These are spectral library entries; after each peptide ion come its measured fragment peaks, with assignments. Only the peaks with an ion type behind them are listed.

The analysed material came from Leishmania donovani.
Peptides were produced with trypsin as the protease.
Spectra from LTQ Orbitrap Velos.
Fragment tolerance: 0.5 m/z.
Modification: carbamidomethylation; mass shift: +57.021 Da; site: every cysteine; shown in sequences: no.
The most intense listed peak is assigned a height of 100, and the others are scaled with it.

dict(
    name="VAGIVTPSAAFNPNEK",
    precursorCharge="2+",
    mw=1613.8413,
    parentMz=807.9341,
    peak_list=[(1274.7, 37, "y12"), (1256.7, 12, "y12-18"), (1175.5, 32, "y11"), (1157.7, 8, "y11-18"), (1074.7, 100, "y10"), (1014.6, 12, "b11"), (873.6, 9, "y8-17"), (819.4, 15, "y7"), (748.5, 6, "y6"), (707.4, 4, "b8-18"), (610.4, 3, "a7"), (601.4, 11, "y5"), (541.3, 8, "b6"), (523.3, 17, "b6-18"), (487.3, 19, "y4"), (469.3, 3, "y4-18"), (440.2, 7, "b5"), (412.4, 6, "a5"), (341.2, 15, "b4")]
)
Match probability: 99%

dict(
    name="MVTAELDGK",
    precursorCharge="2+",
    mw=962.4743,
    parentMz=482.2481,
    peak_list=[(832.4, 6, "y8"), (814.4, 5, "y8-18"), (760.3, 6, "b7"), (742.3, 9, "b7-18"), (733.4, 100, "y7"), (715.4, 4, "y7-18"), (645.4, 5, "b6"), (432.3, 5, "y4"), (403.2, 40, "b4"), (385.2, 5, "b4-18"), (375.2, 16, "a4"), (367.1, 11, "y7^2"), (332.2, 43, "b3"), (319.1, 4, "y3"), (304.1, 8, "a3"), (231.0, 28, "b2"), (203.0, 57, "a2")]
)
Match probability: 99%

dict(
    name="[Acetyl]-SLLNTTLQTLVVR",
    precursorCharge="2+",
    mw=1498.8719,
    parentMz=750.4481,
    peak_list=[(1257.8, 13, "y11"), (1227.7, 20, "b11+i"), (1226.6, 96, "b11"), (1208.8, 8, "b11-18"), (1144.7, 64, "y10"), (1127.6, 94, "b10"), (1109.6, 100, "b10-18"), (1030.6, 7, "y9"), (996.6, 30, "b9-18"), (828.4, 52, "y7"), (767.4, 25, "b7-18"), (715.5, 60, "y6"), (571.3, 35, "b5"), (486.3, 6, "y4"), (373.3, 61, "y3"), (274.1, 31, "y2")]
)
Match probability: 99%

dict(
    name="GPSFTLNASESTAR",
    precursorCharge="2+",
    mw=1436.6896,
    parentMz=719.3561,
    peak_list=[(1049.5, 67, "y10"), (948.5, 66, "y9"), (858.5, 7, "b9-17"), (835.3, 100, "y8"), (817.4, 4, "y8-18"), (771.4, 16, "b8-17"), (650.3, 73, "y6"), (603.4, 10, "b6"), (585.2, 22, "b6-18"), (563.3, 20, "y5"), (545.3, 7, "y5-18"), (472.3, 12, "b5-18"), (434.3, 23, "y4"), (389.1, 9, "b4"), (371.1, 10, "b4-18"), (347.2, 4, "y3")]
)
Match probability: 99%